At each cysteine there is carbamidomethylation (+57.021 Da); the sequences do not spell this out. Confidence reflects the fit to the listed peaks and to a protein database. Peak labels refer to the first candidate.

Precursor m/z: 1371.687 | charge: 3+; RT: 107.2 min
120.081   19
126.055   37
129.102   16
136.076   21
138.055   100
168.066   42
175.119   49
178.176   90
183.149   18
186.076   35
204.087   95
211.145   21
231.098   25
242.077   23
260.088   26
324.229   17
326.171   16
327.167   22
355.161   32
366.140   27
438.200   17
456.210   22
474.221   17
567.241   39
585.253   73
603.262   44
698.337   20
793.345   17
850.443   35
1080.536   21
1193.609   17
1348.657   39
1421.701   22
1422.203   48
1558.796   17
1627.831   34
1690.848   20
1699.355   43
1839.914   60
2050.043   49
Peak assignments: 175.119 -> y1; 850.443 -> y7; 1080.536 -> y9; 1193.609 -> y10; 1627.831 -> y14; 1839.914 -> y16; 2050.043 -> y18; 1421.701 -> y25^2; 1699.355 -> y30^2; 260.088 -> b3; 474.221 -> b5; 603.262 -> b6; 1690.848 -> y30-17^2; 242.077 -> b3-18; 355.161 -> b4-18; 456.210 -> b5-18; 585.253 -> b6-18; 698.337 -> b7-18; 183.149 -> int. IP-28; 211.145 -> int. IP; 231.098 -> int. TQ[+0.9840]; 324.229 -> int. IPI; 326.171 -> int. IPD; 136.076 -> immonium Y; 1422.203 -> y25^2 isotope
Plausible peptides:
- N[+0.9840]GSITQ[+0.9840]IPILTMPNDDITHPIPDLTGYITEGQIYVDR 0.90
Modifications: deamidation on N1 and deamidation on Q6 | Monoisotopic mass: 4112.0300 Da | Bonds covered: 12 of 36 | Neutral mass: 4112.039 Da | Residues whose order the peaks leave open: N1-S3, I4-T5, P8-M12, P13-H19, P20-I21, P22-D23, L24-Y27, T29-E30, G31-D36

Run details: Conditions of this sample: organism: Mus musculus; material: brain; treatment: sialidase. Proteins were subjected to digestion with trypsin. Instrument = Orbitrap Fusion Lumos; fragmentation = HCD.